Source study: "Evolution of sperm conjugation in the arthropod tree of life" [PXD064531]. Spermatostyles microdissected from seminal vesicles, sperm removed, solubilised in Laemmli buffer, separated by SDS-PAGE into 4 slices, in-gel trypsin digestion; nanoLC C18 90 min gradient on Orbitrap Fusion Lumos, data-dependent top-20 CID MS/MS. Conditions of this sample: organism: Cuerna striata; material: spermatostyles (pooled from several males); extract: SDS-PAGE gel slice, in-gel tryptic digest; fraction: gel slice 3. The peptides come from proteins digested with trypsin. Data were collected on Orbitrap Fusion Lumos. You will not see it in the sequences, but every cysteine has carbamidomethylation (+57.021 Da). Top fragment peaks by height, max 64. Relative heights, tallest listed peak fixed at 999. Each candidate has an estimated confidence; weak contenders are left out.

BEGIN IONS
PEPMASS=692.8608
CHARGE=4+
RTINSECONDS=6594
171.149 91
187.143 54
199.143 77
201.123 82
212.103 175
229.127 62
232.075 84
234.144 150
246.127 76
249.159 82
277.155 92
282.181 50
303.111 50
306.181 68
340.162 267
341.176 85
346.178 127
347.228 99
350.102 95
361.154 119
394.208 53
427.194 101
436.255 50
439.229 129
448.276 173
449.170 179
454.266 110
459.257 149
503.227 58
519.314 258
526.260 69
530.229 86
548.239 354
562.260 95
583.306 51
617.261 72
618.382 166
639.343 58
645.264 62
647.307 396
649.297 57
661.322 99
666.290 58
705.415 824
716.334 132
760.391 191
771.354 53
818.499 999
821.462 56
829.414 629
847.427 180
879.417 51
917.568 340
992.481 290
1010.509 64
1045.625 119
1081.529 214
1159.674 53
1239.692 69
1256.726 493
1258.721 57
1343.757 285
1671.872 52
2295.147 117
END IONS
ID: VVM[+15.9949]SDVLSYAACLSPNQVISVATLSK - 99%
Molecular formula: C120H202N30O40S2
Calculated monoisotopic mass: 2767.4136 Da
Precursor mass error: +0.2 ppm
Share of listed intensity explained: 80%
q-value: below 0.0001
Measured neutral mass: 2767.414 Da
Residues whose order the peaks leave open: S4-D5, Y9-A10, A11-L13, S25-K26
Marked peaks: 234.144: y2 +SK, 347.228: y3 +L, 448.276: y4 +T, 519.314: y5 +A, 618.382: y6 +V, 705.415: y7 +S, 818.499: y8 +I, 917.568: y9 +V, 1045.625: y10 +Q, 1159.674: y11 +N, 1256.726: y12 +P, 1343.757: y13 +S, 199.143: b2 +VV, 346.178: b3 +M[+15.9949], 548.239: b5 +SD, 647.307: b6 +V, 760.391: b7 +L, 847.427: b8 +S, 1081.529: b10 +YA, 1239.692: y12-NH3, 282.181: b3-CH4SO, 530.229: b5-H2O, 583.306: b6-CH4SO, 829.414: b8-H2O, 992.481: b9-H2O, 171.149: a2, 201.123: int(LS), 212.103: int(PN), 232.075: int(AC), 303.111: int(AAC), 340.162: int(PNQ), 350.102: int(M[+15.9949]SD), 361.154: int(CLS), 427.194: int(SPNQ), 439.229: int(PNQV), 449.170: int(VM[+15.9949]SD), 639.343: int(PNQVIS)